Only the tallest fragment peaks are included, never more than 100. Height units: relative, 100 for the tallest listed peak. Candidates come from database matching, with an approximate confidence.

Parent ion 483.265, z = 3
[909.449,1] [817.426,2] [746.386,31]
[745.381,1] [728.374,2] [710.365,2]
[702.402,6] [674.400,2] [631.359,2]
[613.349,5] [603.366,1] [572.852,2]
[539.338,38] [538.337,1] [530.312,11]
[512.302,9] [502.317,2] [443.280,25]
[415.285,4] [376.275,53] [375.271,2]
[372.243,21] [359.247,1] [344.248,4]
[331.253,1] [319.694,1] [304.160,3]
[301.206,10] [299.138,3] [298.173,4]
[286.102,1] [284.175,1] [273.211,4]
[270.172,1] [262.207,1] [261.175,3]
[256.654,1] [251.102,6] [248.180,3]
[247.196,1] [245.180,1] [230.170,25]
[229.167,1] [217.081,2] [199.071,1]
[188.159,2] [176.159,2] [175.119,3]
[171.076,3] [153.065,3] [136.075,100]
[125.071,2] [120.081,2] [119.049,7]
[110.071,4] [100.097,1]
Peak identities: 376.28 [y1 +K[TMT6plex]] | 539.34 [y2 +Y] | 270.17 [y2(2+)] | 702.40 [y3 +Y] | 817.43 [y4 +D] | 301.21 [b1 +[TMT6plex]-A] | 372.24 [b2 +A] | 443.28 [b3 +A] | 530.31 [b4 +S] | 631.36 [b5 +T] | 746.39 [b6 +D] | 909.45 [b7 +Y] | 359.25 [y1-NH3] | 512.30 [b4-H2O] | 613.35 [b5-H2O] | 728.37 [b6-H2O] | 273.21 [a1] | 344.25 [a2] | 415.29 [a3] | 502.32 [a4] | 603.37 [a5] | 199.07 [internal TD-H2O] | 217.08 [internal TD] | 136.08 [imm Y] | 230.17 [cleaved tag]
Assignment: [TMT6plex]-AAASTDYYK[TMT6plex] - secure
PTMs: a TMT 6/10/11-plex tag on the N-terminus and a TMT 6/10/11-plex tag on K9
Calculated mass: 1446.7760 Da
Bond coverage: 8 of 8
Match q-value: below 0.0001
Taxon: Mus musculus
Stretches of unproven order: none

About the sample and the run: Source species: Mus musculus. Recorded for this sample: material: CD4+ T cell blasts; extract: streptavidin affinity purification; mixed: p110δ-AviTag vs control pull-down, unstimulated vs TCR-stimulated. The protease here was trypsin. The fragmentation method was HCD, and the measurements were made on Q Exactive Plus.